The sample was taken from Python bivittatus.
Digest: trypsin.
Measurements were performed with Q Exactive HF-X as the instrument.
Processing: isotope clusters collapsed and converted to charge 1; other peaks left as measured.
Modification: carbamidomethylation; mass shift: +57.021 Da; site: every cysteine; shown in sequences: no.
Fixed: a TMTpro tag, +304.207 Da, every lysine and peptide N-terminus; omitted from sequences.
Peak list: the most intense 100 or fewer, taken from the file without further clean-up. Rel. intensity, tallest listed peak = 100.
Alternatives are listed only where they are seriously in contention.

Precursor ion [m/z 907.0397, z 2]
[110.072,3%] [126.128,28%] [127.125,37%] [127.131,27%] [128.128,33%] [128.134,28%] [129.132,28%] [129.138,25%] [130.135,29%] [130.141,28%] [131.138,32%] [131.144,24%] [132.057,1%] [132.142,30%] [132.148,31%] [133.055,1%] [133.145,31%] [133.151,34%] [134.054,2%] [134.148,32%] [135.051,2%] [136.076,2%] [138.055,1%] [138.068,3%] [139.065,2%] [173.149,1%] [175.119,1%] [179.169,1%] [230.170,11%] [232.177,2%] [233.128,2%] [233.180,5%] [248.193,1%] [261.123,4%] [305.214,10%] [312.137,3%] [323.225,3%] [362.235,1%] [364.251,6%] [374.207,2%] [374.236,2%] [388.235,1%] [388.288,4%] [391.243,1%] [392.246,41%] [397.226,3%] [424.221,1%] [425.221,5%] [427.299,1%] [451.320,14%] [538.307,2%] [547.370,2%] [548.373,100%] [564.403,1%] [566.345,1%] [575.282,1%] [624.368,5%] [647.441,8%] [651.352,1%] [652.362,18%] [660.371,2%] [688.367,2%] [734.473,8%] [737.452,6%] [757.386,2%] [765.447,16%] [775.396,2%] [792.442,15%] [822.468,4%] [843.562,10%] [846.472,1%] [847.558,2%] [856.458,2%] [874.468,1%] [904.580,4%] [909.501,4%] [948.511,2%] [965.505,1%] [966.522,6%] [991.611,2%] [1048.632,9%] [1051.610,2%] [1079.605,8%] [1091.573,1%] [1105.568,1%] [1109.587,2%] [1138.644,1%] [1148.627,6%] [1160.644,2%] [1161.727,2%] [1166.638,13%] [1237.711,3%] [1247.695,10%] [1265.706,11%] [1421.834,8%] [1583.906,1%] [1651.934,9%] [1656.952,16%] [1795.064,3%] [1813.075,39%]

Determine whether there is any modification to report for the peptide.
Nope.

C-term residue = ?
Lysine, written K.

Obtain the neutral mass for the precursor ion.
A neutral mass of 1812.065 Da follows from (m/z − 1.00728) × 2.

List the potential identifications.
SPYIGSGLSVPK [99%]

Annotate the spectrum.
548.373: y2, 392.246: b1, 1813.075: prec, 127.125: reporter ion, 133.151: reporter ion, 128.128: reporter ion, 131.138: reporter ion, 134.148: reporter ion, 132.148: reporter ion, 133.145: reporter ion, 132.142: reporter ion, 130.135: reporter ion, 130.141: reporter ion, 126.128: reporter ion, 129.132: reporter ion, 128.134: reporter ion, 127.131: reporter ion, 129.138: reporter ion, 131.144: reporter ion, 652.362: b3, 765.447: b4, 451.320: y1, 1166.638: b9, 1265.706: b10, 1247.695: b10-H2O, 305.214: whole tag, 1048.632: y8, 647.441: y3, 734.473: y4, 1079.605: b8, 1421.834: y11, 1148.627: b9-H2O, 364.251: a1, 737.452: a4, 966.522: b7, 624.368: a3, 822.468: b5, 261.123: internal PY, 909.501: b6, 904.580: y6, 1237.711: a10, 1051.610: a8, 991.611: y7, 233.128: internal PY-CO, 136.076: imm Y, 374.207: internal PYI, 948.511: b7-H2O, 847.558: y5, 1138.644: a9, 575.282: internal PYIGSG

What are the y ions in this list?
y1, y2, y3, y4, y5, y6, y7, y8 and y11.